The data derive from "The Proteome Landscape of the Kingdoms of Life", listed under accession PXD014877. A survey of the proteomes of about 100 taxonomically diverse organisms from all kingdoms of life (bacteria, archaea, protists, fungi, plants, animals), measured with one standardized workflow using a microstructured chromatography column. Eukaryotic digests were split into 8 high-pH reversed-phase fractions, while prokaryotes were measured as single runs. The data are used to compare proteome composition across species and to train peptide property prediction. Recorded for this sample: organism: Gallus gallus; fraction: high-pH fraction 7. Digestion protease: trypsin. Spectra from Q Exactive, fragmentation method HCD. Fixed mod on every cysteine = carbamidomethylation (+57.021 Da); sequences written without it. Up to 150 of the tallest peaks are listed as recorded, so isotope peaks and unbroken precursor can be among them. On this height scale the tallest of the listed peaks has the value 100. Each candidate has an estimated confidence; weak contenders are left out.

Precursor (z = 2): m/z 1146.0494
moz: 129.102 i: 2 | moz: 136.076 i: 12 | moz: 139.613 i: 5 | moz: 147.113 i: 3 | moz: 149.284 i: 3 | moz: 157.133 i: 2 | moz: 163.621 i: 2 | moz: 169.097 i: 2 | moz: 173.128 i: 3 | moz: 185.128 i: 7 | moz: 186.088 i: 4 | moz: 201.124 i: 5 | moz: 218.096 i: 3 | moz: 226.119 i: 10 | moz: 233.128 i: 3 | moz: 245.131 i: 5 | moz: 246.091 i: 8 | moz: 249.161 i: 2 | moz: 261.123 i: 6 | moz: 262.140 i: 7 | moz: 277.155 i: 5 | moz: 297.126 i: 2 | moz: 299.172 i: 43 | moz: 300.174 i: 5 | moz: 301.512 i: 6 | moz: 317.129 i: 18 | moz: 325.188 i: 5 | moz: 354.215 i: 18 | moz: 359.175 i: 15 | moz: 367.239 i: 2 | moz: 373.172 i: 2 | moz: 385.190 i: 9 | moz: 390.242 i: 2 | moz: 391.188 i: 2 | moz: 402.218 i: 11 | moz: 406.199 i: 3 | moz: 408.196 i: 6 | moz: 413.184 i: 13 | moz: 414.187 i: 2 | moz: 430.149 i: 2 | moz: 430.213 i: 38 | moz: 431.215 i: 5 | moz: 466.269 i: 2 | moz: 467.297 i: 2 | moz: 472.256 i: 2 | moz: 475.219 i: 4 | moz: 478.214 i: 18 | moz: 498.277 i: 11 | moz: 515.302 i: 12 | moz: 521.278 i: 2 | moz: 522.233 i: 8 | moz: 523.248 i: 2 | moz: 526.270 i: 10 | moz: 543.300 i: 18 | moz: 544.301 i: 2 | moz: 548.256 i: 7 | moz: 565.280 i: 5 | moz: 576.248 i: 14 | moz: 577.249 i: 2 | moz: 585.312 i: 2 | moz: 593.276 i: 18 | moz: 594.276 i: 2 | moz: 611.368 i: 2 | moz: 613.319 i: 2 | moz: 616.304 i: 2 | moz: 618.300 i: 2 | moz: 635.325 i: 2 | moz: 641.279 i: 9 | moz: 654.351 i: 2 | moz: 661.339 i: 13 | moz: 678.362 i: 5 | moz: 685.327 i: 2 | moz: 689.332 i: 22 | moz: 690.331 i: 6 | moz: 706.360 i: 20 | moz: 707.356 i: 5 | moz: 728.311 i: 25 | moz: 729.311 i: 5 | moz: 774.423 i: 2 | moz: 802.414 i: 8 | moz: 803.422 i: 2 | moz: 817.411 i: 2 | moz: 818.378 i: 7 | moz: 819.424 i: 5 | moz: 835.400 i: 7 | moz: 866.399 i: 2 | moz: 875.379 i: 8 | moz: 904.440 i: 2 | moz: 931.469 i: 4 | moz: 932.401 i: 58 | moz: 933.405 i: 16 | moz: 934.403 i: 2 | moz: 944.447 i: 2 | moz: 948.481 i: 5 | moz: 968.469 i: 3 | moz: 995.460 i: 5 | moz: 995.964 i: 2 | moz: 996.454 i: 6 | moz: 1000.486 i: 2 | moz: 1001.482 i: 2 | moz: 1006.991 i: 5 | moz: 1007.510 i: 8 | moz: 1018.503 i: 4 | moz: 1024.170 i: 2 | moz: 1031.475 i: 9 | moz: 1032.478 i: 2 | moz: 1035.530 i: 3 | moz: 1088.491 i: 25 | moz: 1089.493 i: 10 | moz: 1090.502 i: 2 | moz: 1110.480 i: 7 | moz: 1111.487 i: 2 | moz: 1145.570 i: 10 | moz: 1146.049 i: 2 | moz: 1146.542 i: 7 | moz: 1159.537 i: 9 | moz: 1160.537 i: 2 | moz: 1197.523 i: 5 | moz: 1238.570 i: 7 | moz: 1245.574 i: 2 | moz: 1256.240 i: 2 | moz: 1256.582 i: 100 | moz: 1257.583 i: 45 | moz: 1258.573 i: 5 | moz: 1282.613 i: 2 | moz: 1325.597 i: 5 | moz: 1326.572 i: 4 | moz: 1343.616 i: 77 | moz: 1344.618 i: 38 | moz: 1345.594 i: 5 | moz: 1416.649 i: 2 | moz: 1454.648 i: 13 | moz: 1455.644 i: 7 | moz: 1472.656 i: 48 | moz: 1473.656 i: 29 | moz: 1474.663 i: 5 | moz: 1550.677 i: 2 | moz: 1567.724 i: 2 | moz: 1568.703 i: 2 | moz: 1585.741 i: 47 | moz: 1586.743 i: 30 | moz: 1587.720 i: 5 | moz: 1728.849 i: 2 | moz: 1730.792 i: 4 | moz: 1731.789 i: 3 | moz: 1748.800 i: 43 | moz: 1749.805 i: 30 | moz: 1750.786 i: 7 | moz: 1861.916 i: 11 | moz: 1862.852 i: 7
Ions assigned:
147.113 y1 +K
262.140 y2 +D
391.188 y3 +E
478.214 y4 +S
641.279 y5 +Y
728.311 y6 +S
875.379 y7 +F
932.401 y8 +G
1031.475 y9 +V
1088.491 y10 +G
1159.537 y11 +A
1256.582 y12 +P
1343.616 y13 +S
1472.656 y14 +E
1585.741 y15 +L
1748.800 y16 +Y
185.128 b2 +IA
299.172 b3 +N
430.213 b4 +M
543.300 b5 +L
706.360 b6 +Y
948.481 b8 +LE
1035.530 b9 +S
129.102 y1-H2O
373.172 y3-H2O
1238.570 y12-H2O
1325.597 y13-H2O
1326.572 y13-NH3
1454.648 y14-H2O
1567.724 y15-H2O
1568.703 y15-NH3
1730.792 y16-H2O
866.399 y16-NH3 2+
413.184 b4-NH3
526.270 b5-NH3
689.332 b6-NH3
802.414 b7-NH3
931.469 b8-NH3
1018.503 b9-NH3
157.133 a2
402.218 a4
515.302 a5
678.362 a6
1146.049 precursor 2+
169.097 internal PA
186.088 internal AN
218.096 internal NM-CO
226.119 internal PAG
245.131 internal ML
246.091 internal NM
249.161 internal LY-CO
277.155 internal LY
317.129 internal ANM
325.188 internal PAGV
359.175 internal NML
390.242 internal LYL
406.199 internal YLE
408.196 internal MLY
521.278 internal MLYL
136.076 Imm-Y
300.174 b3 isotope
414.187 b4-NH3 isotope
431.215 b4 isotope
544.301 b5 isotope
690.331 b6-NH3 isotope
707.356 b6 isotope
729.311 y6 isotope
803.422 b7-NH3 isotope
933.405 y8 isotope
934.403 y8 2nd isotope
1032.478 y9 isotope
1089.493 y10 isotope
1090.502 y10 2nd isotope
1160.537 y11 isotope
1257.583 y12 isotope
1344.618 y13 isotope
1455.644 y14-H2O isotope
1473.656 y14 isotope
1474.663 y14 2nd isotope
1586.743 y15 isotope
1731.789 y16-H2O isotope
1749.805 y16 isotope
Leading candidate: IANMLYLESPAGVGFSYSEDK
Probability correct: 0.99
Close rivals: none
Formula: C103H155N23O34S
Calculated mass: 2290.0828 Da
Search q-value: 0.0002
Order not fixed by the main ion series: I1-A2